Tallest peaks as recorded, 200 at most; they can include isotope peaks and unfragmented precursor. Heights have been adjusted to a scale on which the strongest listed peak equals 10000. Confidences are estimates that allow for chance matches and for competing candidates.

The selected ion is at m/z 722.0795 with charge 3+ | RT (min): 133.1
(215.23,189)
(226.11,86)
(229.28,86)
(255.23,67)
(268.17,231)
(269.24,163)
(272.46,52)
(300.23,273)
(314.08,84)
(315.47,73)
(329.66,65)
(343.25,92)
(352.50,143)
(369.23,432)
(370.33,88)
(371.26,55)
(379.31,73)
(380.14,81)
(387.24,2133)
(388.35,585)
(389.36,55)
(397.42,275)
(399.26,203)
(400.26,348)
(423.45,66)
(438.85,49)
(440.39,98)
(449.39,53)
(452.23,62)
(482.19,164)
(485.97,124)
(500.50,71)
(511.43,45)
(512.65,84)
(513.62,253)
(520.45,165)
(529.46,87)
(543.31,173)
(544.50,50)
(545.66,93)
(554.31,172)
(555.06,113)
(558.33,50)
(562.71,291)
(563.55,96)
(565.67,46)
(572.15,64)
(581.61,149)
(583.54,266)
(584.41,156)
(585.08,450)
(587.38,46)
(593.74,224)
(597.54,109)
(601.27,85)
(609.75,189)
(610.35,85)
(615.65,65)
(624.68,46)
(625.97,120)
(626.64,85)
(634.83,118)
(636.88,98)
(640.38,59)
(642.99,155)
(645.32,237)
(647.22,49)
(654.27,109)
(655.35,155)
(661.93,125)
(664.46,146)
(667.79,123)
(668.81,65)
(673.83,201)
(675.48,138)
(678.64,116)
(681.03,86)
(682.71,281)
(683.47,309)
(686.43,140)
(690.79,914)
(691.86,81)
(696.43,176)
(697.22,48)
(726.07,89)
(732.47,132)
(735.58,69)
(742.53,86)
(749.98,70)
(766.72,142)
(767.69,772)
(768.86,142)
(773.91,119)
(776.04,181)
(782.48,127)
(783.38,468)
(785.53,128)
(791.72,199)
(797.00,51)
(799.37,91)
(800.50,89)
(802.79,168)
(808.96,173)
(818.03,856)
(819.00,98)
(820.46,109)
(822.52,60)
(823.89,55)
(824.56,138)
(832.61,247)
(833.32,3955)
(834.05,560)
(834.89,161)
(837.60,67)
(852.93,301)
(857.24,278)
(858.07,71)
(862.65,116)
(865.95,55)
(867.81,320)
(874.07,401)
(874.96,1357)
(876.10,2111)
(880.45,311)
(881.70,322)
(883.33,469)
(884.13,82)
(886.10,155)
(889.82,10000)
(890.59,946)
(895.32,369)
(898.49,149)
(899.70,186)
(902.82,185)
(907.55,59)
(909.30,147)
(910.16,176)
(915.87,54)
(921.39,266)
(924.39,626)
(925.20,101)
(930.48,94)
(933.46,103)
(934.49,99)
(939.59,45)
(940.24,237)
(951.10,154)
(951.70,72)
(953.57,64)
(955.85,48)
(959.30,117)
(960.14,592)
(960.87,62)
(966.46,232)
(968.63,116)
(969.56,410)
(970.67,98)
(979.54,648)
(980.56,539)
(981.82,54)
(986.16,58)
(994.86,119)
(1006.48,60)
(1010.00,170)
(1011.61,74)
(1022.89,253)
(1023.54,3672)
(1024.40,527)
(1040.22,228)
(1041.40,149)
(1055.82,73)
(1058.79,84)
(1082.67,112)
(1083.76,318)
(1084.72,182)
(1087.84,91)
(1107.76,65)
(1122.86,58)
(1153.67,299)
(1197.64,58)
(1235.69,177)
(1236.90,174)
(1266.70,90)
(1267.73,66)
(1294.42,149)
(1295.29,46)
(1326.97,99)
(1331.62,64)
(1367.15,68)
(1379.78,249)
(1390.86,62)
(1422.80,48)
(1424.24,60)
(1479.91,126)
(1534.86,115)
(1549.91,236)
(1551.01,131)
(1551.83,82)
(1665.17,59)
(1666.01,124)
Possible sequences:
1) DLAVLALAIVKQGEQDIPGLT: confident
Modified residues: none; Calculated mass: 2163.2151 Da; Mass error: +0.7 ppm; Explained intensity: 47%; Bonds covered: 9 of 20; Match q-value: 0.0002; Protein's organism: Schizosaccharomyces pombe
Assignments:
* 889.82 = b17^2
* 833.32 = b16^2
* 1023.54 = b20^2
* 387.24 = y4
* 874.96 = y17-17^2 or y17-18^2
* 690.79 = y13-18^2 or y13-17^2
* 818.03 = y16-18^2
* 979.54 = b10
* 388.35 = y4 M+1
* 369.23 = y4-18
* 300.23 = b3
* 583.54 = b6
* 1379.78 = y13-18
* 1549.91 = b15
* 966.46 = b19^2
* 399.26 = b4
* 1551.01 = b15 M+1
* 370.33 = y4-18 M+1

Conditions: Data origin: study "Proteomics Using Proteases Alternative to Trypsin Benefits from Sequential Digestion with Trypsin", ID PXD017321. The specimen is from Schizosaccharomyces pombe OY26. Conditions of this sample: strain: oy26; material: whole cell lysate; extract: in-gel digest with AspN. The digest was prepared with Asp-N. The peptide ions were fragmented by CID; the mass spectrometer was LTQ Orbitrap Elite. MS2 resolution: low (0.5 m/z tolerance).